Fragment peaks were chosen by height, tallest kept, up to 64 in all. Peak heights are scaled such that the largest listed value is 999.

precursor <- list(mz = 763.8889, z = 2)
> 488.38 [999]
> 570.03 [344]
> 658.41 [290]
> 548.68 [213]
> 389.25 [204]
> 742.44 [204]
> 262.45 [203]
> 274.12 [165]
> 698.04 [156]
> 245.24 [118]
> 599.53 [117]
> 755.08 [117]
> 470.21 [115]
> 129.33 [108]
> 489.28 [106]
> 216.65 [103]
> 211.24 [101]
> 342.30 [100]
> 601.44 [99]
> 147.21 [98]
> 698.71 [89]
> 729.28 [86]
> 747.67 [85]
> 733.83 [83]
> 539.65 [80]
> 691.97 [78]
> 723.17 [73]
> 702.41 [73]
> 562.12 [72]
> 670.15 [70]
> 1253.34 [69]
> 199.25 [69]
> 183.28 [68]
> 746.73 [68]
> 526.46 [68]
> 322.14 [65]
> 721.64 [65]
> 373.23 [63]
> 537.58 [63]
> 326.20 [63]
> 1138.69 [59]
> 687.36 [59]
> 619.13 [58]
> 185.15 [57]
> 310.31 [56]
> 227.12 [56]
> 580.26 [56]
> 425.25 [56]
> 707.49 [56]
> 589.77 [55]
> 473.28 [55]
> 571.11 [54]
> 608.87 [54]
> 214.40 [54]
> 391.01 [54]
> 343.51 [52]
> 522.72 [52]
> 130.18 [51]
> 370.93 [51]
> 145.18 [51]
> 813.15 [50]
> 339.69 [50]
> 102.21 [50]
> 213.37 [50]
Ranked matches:
- SGEDPLVK[+43.0058]GIPEDK [0.90]
PTMs: carbamylation on K8; Molecular formula: C65H107N17O25; Theoretical neutral mass: 1525.7624 Da; Precursor error: +0.6 ppm; Backbone bonds with an ion: 9 of 13; Observed mass: 1525.763 Da
Annotated peaks:
ion	m/z
y1	147.21
y2	262.45
y4	488.38
y5	601.44
y6	658.41
y10	1138.69
y10++	570.03
y12++	691.97
b2	145.18
b3	274.12
b4	389.25
b6	599.53
y1-H2O	129.33
y2-NH3	245.24
y3-H2O	373.23
y4-H2O	470.21
precursor-H2O++	755.08
y4 isotope	489.28

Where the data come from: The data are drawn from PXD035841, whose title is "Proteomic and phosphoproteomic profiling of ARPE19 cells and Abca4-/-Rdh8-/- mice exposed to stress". Species in the dataset: Homo sapiens and Mus musculus. The sample was digested using trypsin. Mass spectrometer: Orbitrap Fusion Lumos. Fragmentation method: HCD. Low-resolution MS/MS; allow 0.5 m/z on fragment masses.